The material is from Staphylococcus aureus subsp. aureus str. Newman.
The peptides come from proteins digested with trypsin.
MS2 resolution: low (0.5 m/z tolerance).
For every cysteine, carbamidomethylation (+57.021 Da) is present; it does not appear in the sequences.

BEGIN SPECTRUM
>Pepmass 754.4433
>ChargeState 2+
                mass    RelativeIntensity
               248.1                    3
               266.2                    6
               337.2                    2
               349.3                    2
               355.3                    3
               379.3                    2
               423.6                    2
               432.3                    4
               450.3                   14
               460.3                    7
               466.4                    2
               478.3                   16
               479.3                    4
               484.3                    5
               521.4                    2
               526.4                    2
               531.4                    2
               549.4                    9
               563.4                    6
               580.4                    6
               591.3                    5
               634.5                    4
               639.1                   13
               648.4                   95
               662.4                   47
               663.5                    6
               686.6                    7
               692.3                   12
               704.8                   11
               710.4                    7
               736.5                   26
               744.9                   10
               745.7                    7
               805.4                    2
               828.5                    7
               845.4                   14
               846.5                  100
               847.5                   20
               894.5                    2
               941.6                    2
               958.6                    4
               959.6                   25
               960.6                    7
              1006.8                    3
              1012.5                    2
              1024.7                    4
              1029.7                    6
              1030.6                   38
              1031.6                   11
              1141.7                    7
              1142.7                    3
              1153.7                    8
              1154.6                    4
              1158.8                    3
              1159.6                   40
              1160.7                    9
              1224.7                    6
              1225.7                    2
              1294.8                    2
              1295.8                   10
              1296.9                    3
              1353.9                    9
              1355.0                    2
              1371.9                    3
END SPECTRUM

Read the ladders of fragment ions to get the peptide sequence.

For precursor m/z 754.4433 and charge 2+: neutral mass 1506.872 Da.

The y ladder begins at 19.018 (water plus a proton) and is read from the C-terminus:
y ion 355.3: +336.3 = an unresolved gap
y ion 484.3: +129.0 = E
y ion 846.5: +362.2 = an unresolved gap
y ion 959.6: +113.1 = L/I
y ion 1030.6: +71.0 = A
y ion 1159.6: +129.0 = E
y ion 1295.8: +136.2 = an unresolved gap
Whole peptide (MH+) minus the last y ion: 212.1 = a gap consistent with D + P, or L/I + V

From the N-terminus, the b series, with one proton (1.007) as its origin:
b ion 349.3: +348.3 = an unresolved gap
b ion 478.3: +129.0 = E
b ion 549.4: +71.1 = A
b ion 662.4: +113.0 = L/I
b ion 1024.7: +362.3 = an unresolved gap
b ion 1153.7: +129.0 = E
b ion 1224.7: +71.0 = A
b ion 1353.9: +129.2 = E
Taking water and the last b ion from MH+ leaves 136.0 = an unresolved gap

These singly charged ions give only part of the sequence: (212.1 Da)(136.2 Da)EAL(362.3 Da)EAE(136.0 Da). I and L are not distinguished.

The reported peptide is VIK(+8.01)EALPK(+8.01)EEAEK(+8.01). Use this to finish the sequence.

VI accounts for the 212.1 gap (calc. 212.152).
K(+8.01) accounts for the 136.2 gap (calc. 136.109).
PK(+8.01)E accounts for the 362.3 gap (calc. 362.205).
K(+8.01) accounts for the 136.0 gap (calc. 136.109).
Whole peptide: calculated 1506.872 Da, measured 1506.872.

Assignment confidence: 0.99
What each peak is:
846.5 → y7+
648.4 → y11++
662.4 → b6+
1159.6 → y10+
1030.6 → y9+
959.6 → y8+
847.5 → y7+ 13C
478.3 → b4+
450.3 → a4+
704.8 → y12++
1031.6 → y9+ 13C
1295.8 → y11+
1353.9 → b12+
549.4 → b5+
1160.7 → y10+ 13C
1153.7 → b10+
1141.7 → y10-H2O+
460.3 → b4-H2O+
828.5 → y7-H2O+
960.6 → y8+ 13C
580.4 → y10++
266.2 → y2-H2O+
663.5 → b6+ 13C
1224.7 → b11+
484.3 → y4+
479.3 → b4+ 13C
634.5 → a6+
1154.6 → b10+ 13C
1024.7 → b9+
1006.8 → b9-H2O+
1296.9 → y11+ 13C
355.3 → y3+
1142.7 → y10-H2O+ 13C
1355.0 → b12+ 13C
349.3 → b3+
466.4 → y4-H2O+
521.4 → a5+
1225.7 → b11+ 13C
941.6 → y8-H2O+
337.2 → y3-H2O+
1012.5 → y9-H2O+
531.4 → b5-H2O+